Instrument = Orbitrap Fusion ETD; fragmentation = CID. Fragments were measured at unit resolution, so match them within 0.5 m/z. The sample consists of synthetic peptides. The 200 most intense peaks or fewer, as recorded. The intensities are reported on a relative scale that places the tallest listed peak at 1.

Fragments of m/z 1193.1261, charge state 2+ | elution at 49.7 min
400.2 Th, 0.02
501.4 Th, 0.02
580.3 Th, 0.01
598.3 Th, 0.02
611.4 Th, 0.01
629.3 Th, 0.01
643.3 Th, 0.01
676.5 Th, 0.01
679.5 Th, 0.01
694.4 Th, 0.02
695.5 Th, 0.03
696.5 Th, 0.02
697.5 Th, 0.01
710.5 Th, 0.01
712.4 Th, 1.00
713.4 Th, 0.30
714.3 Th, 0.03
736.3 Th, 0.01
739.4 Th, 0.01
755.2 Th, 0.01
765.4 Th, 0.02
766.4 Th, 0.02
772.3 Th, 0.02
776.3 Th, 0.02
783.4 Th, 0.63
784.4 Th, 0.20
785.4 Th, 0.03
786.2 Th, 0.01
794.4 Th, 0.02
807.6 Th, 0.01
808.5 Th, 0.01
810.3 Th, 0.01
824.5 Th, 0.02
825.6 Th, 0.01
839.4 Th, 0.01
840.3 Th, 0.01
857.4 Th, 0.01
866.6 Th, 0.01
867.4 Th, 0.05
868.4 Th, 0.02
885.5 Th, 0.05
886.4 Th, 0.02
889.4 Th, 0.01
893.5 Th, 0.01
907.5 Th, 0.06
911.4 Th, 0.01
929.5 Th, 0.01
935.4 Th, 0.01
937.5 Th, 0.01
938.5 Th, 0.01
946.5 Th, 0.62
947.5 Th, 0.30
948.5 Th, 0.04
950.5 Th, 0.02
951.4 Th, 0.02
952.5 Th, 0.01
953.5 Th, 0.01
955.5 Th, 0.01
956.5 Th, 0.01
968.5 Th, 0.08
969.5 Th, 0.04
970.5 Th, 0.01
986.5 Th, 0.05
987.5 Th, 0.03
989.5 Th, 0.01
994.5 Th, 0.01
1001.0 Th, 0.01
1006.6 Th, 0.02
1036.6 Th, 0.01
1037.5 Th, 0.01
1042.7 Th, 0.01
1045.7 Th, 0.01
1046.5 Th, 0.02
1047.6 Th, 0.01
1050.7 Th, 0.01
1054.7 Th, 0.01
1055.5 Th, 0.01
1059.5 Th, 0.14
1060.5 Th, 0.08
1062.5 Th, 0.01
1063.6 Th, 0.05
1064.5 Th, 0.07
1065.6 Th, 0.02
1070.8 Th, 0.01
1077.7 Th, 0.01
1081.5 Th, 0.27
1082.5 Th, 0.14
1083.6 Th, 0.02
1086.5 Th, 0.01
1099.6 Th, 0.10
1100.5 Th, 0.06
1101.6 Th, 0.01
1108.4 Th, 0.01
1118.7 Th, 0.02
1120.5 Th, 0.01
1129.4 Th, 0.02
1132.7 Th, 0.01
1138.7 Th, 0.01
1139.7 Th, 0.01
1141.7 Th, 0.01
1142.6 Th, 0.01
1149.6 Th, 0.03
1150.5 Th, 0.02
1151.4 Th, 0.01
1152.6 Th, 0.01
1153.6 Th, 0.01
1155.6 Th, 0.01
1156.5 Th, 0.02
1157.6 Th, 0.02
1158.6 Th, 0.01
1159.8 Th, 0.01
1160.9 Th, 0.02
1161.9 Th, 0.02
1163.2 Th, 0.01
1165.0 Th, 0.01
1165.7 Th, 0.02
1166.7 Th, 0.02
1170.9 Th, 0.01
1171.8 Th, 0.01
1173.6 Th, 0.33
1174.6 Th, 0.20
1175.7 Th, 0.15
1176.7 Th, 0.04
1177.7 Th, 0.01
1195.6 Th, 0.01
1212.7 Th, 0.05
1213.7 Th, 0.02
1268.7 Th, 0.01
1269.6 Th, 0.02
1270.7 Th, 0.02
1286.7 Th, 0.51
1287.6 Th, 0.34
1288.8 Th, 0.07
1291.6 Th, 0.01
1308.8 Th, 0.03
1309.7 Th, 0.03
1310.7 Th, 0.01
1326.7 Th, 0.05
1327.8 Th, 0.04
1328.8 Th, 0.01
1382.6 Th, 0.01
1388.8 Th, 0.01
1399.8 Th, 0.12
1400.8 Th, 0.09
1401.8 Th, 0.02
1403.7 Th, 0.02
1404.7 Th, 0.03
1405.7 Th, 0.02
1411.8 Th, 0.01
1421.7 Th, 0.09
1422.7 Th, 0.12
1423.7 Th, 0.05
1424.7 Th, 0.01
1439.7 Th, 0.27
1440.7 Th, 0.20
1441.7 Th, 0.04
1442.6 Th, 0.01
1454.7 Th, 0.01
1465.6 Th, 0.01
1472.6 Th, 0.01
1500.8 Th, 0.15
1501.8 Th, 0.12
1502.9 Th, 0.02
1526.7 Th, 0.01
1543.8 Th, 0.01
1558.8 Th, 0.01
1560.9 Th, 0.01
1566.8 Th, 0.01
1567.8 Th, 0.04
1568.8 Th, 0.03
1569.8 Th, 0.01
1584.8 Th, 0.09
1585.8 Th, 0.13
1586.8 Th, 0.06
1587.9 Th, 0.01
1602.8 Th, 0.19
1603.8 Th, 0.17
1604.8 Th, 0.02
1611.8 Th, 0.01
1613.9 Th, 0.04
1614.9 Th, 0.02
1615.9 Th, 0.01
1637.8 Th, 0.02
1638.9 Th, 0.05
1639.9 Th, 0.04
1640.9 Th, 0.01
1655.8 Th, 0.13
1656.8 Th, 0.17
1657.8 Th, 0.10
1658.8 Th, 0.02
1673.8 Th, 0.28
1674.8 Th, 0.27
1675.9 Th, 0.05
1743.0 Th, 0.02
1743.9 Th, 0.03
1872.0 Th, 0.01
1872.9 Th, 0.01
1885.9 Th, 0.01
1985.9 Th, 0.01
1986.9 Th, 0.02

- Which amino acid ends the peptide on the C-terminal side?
  Arginine (R)

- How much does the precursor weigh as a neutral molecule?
  Taking the proton mass 1.00728 off the m/z and then multiplying by 2 gives 2384.238 Da.

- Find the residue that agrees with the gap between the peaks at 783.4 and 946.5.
  Measured gap 163.1 versus residue mass 163.1: a match to tyrosine (Y).

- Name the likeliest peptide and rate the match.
  1) GSIQQEELTILNIYAPNTGAPR | 99%

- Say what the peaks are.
    712.4 y7
  783.4 y8
  946.5 y9
  1059.5 y10
  1173.6 y11
  1286.7 y12
  1399.8 y13
  1500.8 y14
  1613.9 y15
  1064.5 y19 2+
  885.5 b8
  986.5 b9
  1099.6 b10
  1212.7 b11
  1326.7 b12
  1439.7 b13
  1602.8 b14
  1673.8 b15
  694.4 y7-H2O
  765.4 y8-H2O
  1156.5 y11-NH3
  867.4 b8-H2O
  968.5 b9-H2O
  1081.5 b10-H2O
  1308.8 b12-H2O
  1421.7 b13-H2O
  1422.7 b13-NH3
  1584.8 b14-H2O
  1585.8 b14-NH3
  1655.8 b15-H2O
  1656.8 b15-NH3
  713.4 y7 isotope
  784.4 y8 isotope
  886.4 b8 isotope
  947.5 y9 isotope
  987.5 b9 isotope
  1060.5 y10 isotope
  1100.5 b10 isotope
  1174.6 y11 isotope
  1213.7 b11 isotope
  1287.6 y12 isotope
  1327.8 b12 isotope
  1400.8 y13 isotope
  1423.7 b13-NH3 isotope
  1440.7 b13 isotope
  1501.8 y14 isotope
  1586.8 b14-NH3 isotope
  1603.8 b14 isotope
  1614.9 y15 isotope
  1657.8 b15-NH3 isotope
  1674.8 b15 isotope

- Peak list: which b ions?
  b8, b9, b10, b11, b12, b13, b14 and b15.